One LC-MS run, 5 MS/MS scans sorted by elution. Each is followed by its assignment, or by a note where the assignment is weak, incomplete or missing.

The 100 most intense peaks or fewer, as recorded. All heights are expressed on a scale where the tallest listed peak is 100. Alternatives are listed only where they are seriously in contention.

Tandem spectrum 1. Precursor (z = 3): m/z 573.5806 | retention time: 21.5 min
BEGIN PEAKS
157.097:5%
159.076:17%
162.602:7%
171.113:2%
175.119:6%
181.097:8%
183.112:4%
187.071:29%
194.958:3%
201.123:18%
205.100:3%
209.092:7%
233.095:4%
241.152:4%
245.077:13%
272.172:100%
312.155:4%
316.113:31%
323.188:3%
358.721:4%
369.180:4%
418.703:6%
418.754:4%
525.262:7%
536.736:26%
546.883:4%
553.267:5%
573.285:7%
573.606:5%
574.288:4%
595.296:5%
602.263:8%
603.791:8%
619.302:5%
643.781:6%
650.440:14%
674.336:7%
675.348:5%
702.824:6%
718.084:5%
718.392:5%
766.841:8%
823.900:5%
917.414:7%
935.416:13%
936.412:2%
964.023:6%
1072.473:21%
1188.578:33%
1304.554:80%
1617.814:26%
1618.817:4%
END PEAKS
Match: ADEVTMSESSKTT[Phospho]PR
Reliability: 60%
Alternatives: ADEVTMSESS[Phospho]KTTPR (15%); ADEVTMSES[Phospho]SKTTPR (10%); ADEVTMSESSKT[Phospho]TPR (10%)
Marked peaks under the best match: a2 159.08 | y1 175.12 | VT-H2O internal 183.11 | b2 187.07 | VT internal 201.12 | TM-CO internal 205.10 | TM internal 233.10 | DE internal 245.08 | y2 272.17 | b3 316.11 | y9(2+) 536.74 | y10-H3PO4(2+) 553.27 | y10(2+) 602.26 | y11-H3PO4(2+) 603.79 | y11-H2O(2+) 643.78 | y13(2+) 766.84 | y9 1072.47 | y11 1304.55

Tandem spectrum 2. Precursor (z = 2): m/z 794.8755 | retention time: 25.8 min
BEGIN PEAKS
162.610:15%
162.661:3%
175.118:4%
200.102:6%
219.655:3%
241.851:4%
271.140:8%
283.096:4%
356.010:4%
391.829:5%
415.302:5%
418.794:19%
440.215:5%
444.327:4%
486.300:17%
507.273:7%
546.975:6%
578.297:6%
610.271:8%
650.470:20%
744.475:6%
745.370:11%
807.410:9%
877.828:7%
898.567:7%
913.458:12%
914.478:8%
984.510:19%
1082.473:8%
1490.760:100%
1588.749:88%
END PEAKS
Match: GAAAVHATGAES[Phospho]PTLR
Reliability: 98%
Modified residues: phosphorylation on S12 | Molecular formula: C63H106N21O25P | Order not fixed by the main ion series: G1-A3, T8-A10, E11-S12, P13-L15
Marked peaks: y1 175.12 | b3 200.10 | b4 271.14 | y4 486.30 | b6 507.27 | b7 578.30 | y11(2+) 610.27 | b10 807.41 | y9-H3PO4 913.46 | y10-H3PO4 984.51 | y10 1082.47 | prec 1588.75

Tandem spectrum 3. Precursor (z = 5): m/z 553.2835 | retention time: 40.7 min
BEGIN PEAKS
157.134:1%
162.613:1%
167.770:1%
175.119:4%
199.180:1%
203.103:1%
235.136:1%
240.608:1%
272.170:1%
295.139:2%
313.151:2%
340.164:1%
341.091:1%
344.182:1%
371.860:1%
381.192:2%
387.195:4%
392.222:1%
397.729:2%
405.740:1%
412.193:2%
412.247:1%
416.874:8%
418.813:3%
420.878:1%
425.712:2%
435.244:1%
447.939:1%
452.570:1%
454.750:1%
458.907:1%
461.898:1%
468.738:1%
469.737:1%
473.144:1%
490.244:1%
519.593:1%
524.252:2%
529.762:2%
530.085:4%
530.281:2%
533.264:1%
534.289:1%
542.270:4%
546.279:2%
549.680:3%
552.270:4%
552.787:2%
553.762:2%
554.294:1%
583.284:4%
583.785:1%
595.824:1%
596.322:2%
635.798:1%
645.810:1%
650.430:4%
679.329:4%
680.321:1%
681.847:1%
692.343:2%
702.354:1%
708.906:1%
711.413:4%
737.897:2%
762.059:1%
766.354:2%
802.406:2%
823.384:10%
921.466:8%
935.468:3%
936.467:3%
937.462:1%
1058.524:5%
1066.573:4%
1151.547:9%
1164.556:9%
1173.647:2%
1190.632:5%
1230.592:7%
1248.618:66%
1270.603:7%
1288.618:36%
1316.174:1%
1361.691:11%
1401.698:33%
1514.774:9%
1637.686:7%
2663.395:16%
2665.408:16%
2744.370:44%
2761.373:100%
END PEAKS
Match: RRSS[Phospho]ALVAHTELLPSQLGSHETHR
Reliability: 50%
Alternatives: RRS[Phospho]SALVAHTELLPSQLGSHETHR (45%)
Marked peaks under the best match: y1 175.12 | b4-H3PO4(2+) 235.14 | PSQ-H2O internal 295.14 | PSQ internal 313.15 | y5(2+) 340.16 | TEL internal 344.18 | b10(3+) 387.20 | y7(2+) 412.19 | b8-H3PO4(2+) 412.25 | y11(3+) 416.87 | b7(2+) 425.71 | y8(2+) 468.74 | y4-H2O 524.25 | b9(2+) 529.76 | y4 542.27 | prec-H2O(5+) 549.68 | b11-H3PO4(2+) 595.82 | b11-H2O(2+) 635.80 | y5 679.33 | b12-H2O(2+) 692.34 | b13-H3PO4(2+) 708.91 | y13(2+) 737.90 | y6 766.35 | y14(2+) 802.41 | y7 823.38 | b8 921.47 | y8 936.47 | b9 1058.52 | y10 1151.55 | b11-H3PO4 1190.63 | y11-H2O 1230.59 | y11 1248.62 | b11-H2O 1270.60 | b11 1288.62 | y12 1361.69 | b12 1401.70 | b13 1514.77

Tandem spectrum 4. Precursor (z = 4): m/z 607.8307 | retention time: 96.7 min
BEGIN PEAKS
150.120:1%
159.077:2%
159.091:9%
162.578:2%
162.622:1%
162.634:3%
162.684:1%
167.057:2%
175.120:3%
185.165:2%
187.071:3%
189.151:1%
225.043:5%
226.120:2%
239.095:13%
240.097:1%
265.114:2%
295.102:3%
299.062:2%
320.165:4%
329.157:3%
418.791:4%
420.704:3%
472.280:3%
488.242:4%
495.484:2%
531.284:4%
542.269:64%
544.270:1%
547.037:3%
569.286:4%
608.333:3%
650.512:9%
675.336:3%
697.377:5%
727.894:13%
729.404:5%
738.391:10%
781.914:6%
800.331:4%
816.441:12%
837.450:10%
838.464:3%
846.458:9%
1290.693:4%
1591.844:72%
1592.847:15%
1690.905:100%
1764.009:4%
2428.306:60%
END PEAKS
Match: RGDVNPVVHFFRSFVSSPRPK
Reliability: 90%
Modified residues: none | Molecular formula: C111H170N34O28 | Order not fixed by the main ion series: R1-D3, V4-N5, F10-K21
Marked peaks: b6(2+) 320.17 | b3 329.16 | y13(3+) 531.28 | b5 542.27 | y12(2+) 727.89 | b7 738.39 | b8 837.45 | y11-NH3 1290.69 | y13 1591.84 | y13+i 1592.85 | y14 1690.91 | prec 2428.31

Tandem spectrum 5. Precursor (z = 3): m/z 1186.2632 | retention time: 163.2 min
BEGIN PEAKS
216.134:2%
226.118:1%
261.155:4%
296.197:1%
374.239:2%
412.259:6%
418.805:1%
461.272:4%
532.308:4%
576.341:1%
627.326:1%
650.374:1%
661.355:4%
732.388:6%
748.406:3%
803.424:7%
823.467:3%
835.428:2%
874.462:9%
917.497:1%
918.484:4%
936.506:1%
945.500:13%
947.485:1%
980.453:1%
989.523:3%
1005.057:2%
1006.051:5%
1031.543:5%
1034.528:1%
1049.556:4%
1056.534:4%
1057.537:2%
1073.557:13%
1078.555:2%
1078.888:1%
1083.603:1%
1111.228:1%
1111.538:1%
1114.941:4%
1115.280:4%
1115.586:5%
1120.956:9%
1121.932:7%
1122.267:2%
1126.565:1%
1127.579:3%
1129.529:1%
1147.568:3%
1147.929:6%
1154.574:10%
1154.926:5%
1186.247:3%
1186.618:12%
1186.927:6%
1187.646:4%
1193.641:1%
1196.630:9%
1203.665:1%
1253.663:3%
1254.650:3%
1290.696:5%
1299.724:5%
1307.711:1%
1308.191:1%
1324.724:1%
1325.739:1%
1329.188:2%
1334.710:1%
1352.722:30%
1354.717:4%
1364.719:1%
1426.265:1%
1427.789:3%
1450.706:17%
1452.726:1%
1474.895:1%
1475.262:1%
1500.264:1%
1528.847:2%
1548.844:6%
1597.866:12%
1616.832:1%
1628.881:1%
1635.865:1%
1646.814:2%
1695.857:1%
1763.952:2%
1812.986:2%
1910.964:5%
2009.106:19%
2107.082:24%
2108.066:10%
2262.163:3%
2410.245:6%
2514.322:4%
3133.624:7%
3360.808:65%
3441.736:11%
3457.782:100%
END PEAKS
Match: ILS[Phospho]DVTHSTIFGVPVSKS[Phospho]TQLLQAAAAEASLNK
Reliability: 80%
Alternatives: ILS[Phospho]DVTHSTIFGVPVSKST[Phospho]QLLQAAAAEASLNK (10%)
Marked peaks under the best match: SK internal 216.13 | y2 261.16 | b3-H3PO4 296.20 | y3 374.24 | PVSK internal 412.26 | y4 461.27 | y5 532.31 | b12-H3PO4(2+) 627.33 | y13(2+) 650.37 | y6 661.36 | y7 732.39 | b7-H3PO4 748.41 | y8 803.42 | b8-H3PO4 835.43 | y9 874.46 | y10 945.50 | y20-H3PO4(2+) 1005.06 | b10-H3PO4 1049.56 | y11-NH3 1056.53 | y11-NH3+i 1057.54 | y11 1073.56 | b20(2+) 1129.53 | b22-H3PO4(2+) 1193.64 | b11-H3PO4 1196.63 | b12-H3PO4 1253.66 | y13 1299.72 | b13-H3PO4 1352.72 | y28-H3PO4(2+) 1426.27 | y14 1427.79 | b13 1450.71 | y28(2+) 1475.26 | y15 1528.85 | b15-H3PO4 1548.84 | y16-H3PO4 1597.87 | y31-H3PO4(2+) 1616.83 | b16-H3PO4 1635.87 | b15 1646.81 | b17-H3PO4 1763.95 | y18-H3PO4 1812.99 | y18 1910.96 | y20-H3PO4 2009.11 | y20 2107.08 | y23 2410.25 | b23-H3PO4 2514.32

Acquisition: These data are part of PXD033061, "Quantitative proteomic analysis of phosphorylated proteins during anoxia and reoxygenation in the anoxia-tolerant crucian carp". Organism of origin: Carassius carassius. The sample: material: brain; extract: phosphopeptides (TiO2 enrichment). Proteins were proteolysed with trypsin. Spectra from Q Exactive.